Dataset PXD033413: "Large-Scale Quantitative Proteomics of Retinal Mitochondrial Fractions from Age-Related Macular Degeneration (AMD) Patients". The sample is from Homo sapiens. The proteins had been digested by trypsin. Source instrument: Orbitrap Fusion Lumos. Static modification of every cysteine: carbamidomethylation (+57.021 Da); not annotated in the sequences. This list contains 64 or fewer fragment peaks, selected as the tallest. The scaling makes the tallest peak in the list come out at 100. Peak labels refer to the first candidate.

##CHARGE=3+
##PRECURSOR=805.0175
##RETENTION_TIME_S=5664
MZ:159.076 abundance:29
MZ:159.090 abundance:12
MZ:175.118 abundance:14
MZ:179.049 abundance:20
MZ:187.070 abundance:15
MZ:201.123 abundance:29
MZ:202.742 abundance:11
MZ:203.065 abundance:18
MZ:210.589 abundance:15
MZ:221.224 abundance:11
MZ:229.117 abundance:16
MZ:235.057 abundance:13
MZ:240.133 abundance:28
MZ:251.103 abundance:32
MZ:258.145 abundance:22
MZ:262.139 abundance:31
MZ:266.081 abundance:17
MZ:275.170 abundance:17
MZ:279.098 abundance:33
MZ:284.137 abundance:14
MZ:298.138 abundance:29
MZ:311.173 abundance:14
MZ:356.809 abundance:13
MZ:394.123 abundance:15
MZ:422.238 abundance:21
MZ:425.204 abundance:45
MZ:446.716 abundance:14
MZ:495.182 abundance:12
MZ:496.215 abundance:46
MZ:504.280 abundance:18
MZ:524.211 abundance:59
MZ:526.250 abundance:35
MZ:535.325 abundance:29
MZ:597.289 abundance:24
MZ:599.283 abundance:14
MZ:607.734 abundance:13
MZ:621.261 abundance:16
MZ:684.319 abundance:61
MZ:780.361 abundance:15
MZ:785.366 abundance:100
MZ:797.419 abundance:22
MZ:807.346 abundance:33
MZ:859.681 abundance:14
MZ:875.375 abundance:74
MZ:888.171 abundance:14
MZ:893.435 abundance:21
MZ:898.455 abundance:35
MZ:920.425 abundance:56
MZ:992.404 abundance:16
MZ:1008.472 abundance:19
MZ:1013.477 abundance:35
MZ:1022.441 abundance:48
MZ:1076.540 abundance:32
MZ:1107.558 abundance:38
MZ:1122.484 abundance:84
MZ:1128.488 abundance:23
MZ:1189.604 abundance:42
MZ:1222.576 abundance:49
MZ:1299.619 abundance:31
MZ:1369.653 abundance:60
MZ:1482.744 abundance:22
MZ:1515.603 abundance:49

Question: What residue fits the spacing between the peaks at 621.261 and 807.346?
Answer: The observed gap, 186.085, agrees with the residue mass of tryptophan (W), 186.079.

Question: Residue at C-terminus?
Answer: Lysine, written K.

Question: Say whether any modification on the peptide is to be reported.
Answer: No.

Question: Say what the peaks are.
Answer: 262.139 y2 +DK, 425.204 y3 +Y, 526.250 y4 +T, 597.289 y5 +A, 684.319 y6 +S, 785.366 y7 +T, 898.455 y8 +L, 1013.477 y9 +D, 187.070 b2 +DA, 524.211 b5 +EAH, 621.261 b6 +P, 807.346 b7 +W, 920.425 b8 +L, 1122.484 b10 +SD, 1515.603 b13 +YDD, 159.076 a2, 496.215 a5, 201.123 internal LS, 203.065 internal SD, 229.117 internal DL, 251.103 internal DY-CO, 279.098 internal DY, 284.137 internal PW, 394.123 internal DYD, 599.283 internal PWLSD, 159.090 imm(W)

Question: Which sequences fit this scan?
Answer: DAEAHPWLSDYDDLTSATYDK - firm
Another precursor seems to contribute: KLFDTLNEDLFQK/2 at m/z 805.92, with 275.170 y2, 422.238 y3, 504.280 b4, 535.325 y4, 893.435 y7, 1189.604 b10, 1369.653 y11, 1482.744 y12